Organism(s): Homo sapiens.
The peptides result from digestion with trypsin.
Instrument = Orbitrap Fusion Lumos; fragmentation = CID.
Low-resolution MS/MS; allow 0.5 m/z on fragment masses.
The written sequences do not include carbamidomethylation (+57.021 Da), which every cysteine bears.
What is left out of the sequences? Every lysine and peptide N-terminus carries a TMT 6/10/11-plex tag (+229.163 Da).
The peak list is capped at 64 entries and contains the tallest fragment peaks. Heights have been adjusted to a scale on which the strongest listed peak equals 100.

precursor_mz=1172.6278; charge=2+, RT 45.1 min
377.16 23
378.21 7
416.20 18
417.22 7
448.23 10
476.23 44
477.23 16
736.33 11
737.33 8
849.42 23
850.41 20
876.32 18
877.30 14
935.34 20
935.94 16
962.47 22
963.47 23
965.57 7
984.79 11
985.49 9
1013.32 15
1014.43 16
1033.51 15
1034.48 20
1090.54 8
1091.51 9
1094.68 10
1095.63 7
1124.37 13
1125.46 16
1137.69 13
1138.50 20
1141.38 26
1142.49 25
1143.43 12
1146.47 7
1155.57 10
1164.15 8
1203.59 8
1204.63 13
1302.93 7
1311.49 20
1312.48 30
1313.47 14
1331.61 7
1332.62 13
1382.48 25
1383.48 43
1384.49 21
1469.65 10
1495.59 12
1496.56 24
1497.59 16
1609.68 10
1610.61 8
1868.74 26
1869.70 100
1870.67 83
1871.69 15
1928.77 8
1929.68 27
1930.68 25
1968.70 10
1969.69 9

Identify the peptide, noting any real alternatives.
FVPYLIAGIQHGCQDIGAR
Certainty: confident, 99%
Other candidates: none

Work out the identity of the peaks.
b1 = 377.16 | b1 isotope = 378.21 | y4 = 416.20 | y4 isotope = 417.22 | a2 = 448.23 | b2 = 476.23 | b2 isotope = 477.23 | b4 = 736.33 | b5 = 849.42 | y8 = 876.32 | y17^2+ = 935.34 | b6 = 962.47 | y9 = 1013.32 | b7 = 1033.51 | b8 = 1090.54 | y10-NH3 = 1124.37 | y10 = 1141.38 | b9 = 1203.59 | y12 = 1311.49 | b10 = 1331.61 | y13 = 1382.48 | y14 = 1495.59 | y17 = 1868.74 | b15 = 1928.77

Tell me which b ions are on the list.
b1, b2, b4, b5, b6, b7, b8, b9, b10 and b15.

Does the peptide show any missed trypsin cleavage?
No.

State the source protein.
Inosine-5'-monophosphate dehydrogenase 1 (IMPDH1, P20839), residues 456 to 474.